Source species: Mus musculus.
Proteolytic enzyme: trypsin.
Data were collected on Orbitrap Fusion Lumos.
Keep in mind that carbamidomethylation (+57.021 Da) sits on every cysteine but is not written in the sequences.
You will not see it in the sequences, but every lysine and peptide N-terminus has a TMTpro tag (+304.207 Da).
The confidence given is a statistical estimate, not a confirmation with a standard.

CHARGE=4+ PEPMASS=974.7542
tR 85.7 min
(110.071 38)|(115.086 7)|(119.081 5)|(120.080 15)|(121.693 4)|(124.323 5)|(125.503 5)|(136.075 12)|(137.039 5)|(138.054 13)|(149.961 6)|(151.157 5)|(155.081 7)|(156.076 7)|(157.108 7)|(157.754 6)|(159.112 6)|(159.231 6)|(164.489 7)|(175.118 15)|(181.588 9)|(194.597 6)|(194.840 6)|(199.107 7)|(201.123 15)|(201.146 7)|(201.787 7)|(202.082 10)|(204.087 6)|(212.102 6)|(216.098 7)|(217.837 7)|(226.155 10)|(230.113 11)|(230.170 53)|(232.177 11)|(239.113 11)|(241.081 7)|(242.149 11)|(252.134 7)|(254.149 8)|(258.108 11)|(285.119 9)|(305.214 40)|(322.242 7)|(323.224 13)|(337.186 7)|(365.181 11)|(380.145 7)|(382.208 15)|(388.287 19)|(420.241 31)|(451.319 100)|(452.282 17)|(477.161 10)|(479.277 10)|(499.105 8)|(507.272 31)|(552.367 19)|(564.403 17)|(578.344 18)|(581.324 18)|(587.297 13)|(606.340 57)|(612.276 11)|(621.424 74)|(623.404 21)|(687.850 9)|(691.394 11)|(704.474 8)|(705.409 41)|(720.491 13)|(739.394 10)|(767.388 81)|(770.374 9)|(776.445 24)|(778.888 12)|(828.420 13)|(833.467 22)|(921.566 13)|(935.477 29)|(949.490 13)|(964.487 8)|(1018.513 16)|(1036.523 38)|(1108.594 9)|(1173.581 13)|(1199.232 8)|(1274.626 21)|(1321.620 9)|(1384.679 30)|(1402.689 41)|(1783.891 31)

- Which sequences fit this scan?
  FEGEPATHTQPGVQLQSNTYDLQESNVGLK
Confidence: near certain
Next best: n/a

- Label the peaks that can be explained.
  y1: 451.319
y2: 564.403
y3: 621.424
y4: 720.491
y6: 921.566
b1: 452.282
b2: 581.324
b4: 767.388
b6: 935.477
b7: 1036.523
b8: 1173.581
b8^2: 587.297
b9: 1274.626
b10: 1402.689
b12^2: 778.888
b13^2: 828.420
b14: 1783.891
b7-H2O: 1018.513
b10-H2O: 1384.679
b12-NH3^2: 770.374
a4: 739.394
PG internal: 155.081
SN internal: 202.082
TQ-H2O internal: 212.102
QS internal: 216.098
TQ internal: 230.113
TH internal: 239.113
QL internal: 242.149
PGV internal: 254.149
QE internal: 258.108
TYD internal: 380.145
QPGV internal: 382.208
imm. H: 110.071
imm. F: 120.080
imm. Y: 136.075
whole tag: 305.214

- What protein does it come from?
  Septin-6 (Septin6, Q9R1T4), residues 67 to 96.

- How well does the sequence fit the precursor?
  The deviation from the calculated m/z of 974.7544 is -0.2 ppm.

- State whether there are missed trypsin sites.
  Count: 0.